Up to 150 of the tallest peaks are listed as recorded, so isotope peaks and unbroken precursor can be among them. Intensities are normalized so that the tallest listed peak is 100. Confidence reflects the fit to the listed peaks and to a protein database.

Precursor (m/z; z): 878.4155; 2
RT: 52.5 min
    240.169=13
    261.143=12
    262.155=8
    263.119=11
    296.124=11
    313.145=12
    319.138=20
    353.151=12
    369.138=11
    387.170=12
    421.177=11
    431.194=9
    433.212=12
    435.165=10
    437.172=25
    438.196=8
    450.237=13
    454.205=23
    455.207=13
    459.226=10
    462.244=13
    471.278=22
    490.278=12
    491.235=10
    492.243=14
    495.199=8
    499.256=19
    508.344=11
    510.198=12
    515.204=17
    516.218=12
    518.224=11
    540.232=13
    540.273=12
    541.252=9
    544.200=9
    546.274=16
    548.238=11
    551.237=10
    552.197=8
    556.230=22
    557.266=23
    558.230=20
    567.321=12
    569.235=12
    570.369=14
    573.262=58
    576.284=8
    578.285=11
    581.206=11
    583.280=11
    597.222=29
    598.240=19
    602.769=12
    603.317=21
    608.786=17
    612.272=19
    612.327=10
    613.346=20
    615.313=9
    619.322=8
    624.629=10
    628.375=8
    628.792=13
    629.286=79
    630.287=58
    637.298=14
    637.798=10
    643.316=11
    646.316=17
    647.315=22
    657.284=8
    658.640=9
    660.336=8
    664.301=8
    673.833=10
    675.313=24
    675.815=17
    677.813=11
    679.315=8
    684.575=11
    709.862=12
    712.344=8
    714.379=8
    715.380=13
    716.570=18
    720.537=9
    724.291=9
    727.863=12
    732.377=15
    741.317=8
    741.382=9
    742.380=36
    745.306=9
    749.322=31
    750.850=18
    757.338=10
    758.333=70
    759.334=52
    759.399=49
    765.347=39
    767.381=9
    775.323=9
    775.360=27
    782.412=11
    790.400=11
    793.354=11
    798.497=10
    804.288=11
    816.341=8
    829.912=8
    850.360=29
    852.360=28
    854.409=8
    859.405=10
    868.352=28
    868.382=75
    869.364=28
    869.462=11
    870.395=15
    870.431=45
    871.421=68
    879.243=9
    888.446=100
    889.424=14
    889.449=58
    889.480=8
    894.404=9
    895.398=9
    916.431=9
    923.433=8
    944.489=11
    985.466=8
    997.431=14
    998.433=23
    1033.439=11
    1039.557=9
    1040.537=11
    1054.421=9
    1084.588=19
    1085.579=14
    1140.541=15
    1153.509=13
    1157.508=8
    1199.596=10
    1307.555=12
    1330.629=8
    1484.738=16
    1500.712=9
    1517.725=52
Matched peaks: 296.12 [y3] | 319.14 [int(FNG)] | 459.23 [int(PVDF)] | 573.26 [int(PVDFN)] | 603.32 [b5] | 630.29 [int(PVDFNG)] | 643.32 [b6-NH3] | 660.34 [b6] | 741.38 [b7-H2O] | 742.38 [b7-NH3] | 759.40 [b7] | 850.36 [y8-H2O] | 868.38 [y8] | 870.43 [b8-H2O] | 871.42 [b8-NH3] | 888.45 [b8] | 889.45 [b8 isotope] | 997.43 [y9] | 1084.59 [b10] | 1153.51 [y11] | 1199.60 [b11] | 1500.71 [b14-NH3] | 1517.73 [b14]
Interpretation: FLIDNGVEPVDFNGYG
Chance of being right: 0.80

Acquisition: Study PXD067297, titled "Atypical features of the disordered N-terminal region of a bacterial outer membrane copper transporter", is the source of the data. organism=Caulobacter vibrioides NA1000. Recorded for this sample: strain: NA1000; medium: PYE. enzyme=trypsin. Run on timsTOF Pro.